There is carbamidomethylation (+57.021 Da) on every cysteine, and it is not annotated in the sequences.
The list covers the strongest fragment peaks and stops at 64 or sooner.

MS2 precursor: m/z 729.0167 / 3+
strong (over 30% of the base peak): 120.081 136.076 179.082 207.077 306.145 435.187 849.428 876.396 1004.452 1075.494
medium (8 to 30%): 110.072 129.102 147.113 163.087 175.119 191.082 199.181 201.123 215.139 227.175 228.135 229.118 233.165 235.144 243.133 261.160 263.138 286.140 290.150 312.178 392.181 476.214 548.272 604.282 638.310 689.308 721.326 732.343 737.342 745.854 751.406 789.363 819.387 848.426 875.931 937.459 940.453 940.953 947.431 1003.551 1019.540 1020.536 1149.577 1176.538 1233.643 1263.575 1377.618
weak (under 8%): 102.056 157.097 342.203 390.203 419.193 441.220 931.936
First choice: [Carbamyl]-YVELFLNSTAGASGGAYEHR, 99%
Mods: carbamylation on the N-terminus | Chemical formula: C96H141N27O32 | From protein: Heterogeneous nuclear ribonucleoprotein H (HNRNPH1, P31943) | Precursor neutral mass: 2184.028 Da | Order not fixed by the main ion series: G15-A16
Assignments: 102.056 is immonium E; 110.072 is immonium H; 120.081 is immonium F; 136.076 is immonium Y; 175.119 is y1; 179.082 is a1; 201.123 is int VE-CO; 207.077 is b1; 215.139 is int EL-CO; 228.135 is int LN; 229.118 is int VE; 233.165 is int LF-CO; 243.133 is int EL; 261.160 is int LF; 306.145 is b2; 312.178 is y2; 342.203 is int VEL; 390.203 is int ELF; 435.187 is b3; 441.220 is y3; 548.272 is b4; 604.282 is y4; 689.308 is y14++; 732.343 is y6; 737.342 is y15-NH3++; 745.854 is y15++; 789.363 is y7; 819.387 is y16++; 875.931 is y17++; 876.396 is y8; 931.936 is y18-NH3++; 940.453 is y18++; 940.953 is y18++ 13C; 947.431 is y9; 1004.452 is y10; 1075.494 is y11; 1176.538 is y12; 1263.575 is y13; 1377.618 is y14

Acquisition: Origin (species): Homo sapiens. The peptides come from proteins digested with trypsin. Fragmentation by HCD.